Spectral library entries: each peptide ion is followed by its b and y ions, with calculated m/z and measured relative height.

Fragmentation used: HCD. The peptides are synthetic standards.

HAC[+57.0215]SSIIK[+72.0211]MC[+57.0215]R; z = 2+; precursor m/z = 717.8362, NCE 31
175.119, 60 = y1
209.103, 100 = b2
335.150, 2 = y2
369.134, 1 = b3
649.307, 1 = y10^2
769.366, 4 = b7

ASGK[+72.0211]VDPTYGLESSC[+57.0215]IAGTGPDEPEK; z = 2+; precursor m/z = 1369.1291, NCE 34
159.076, 17 = b2
276.155, 19 = y2
373.208, 100 = y3
416.214, 96 = b4
502.251, 27 = y4
515.282, 23 = b5
630.309, 27 = b6
714.330, 32 = y6
771.352, 72 = y7
872.400, 29 = y8
929.421, 70 = y9
1000.458, 67 = y10
1113.542, 24 = y11

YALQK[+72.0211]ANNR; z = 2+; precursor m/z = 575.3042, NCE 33
175.119, 19 = y1
235.108, 71 = b2
289.162, 17 = y2
337.683, 3 = y5^2
348.192, 9 = b3
374.205, 2 = b6^2
401.712, 8 = y6^2
403.205, 19 = y3
458.254, 8 = y7^2
474.242, 64 = y4
476.250, 4 = b4
674.358, 100 = y5
676.366, 8 = b5
747.404, 24 = b6
802.417, 83 = y6
915.501, 69 = y7
986.538, 26 = y8

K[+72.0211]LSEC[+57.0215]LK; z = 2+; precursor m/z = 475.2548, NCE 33
147.113, 100 = y1
260.197, 100 = y2
314.207, 76 = b2
401.239, 42 = b3
530.282, 17 = b4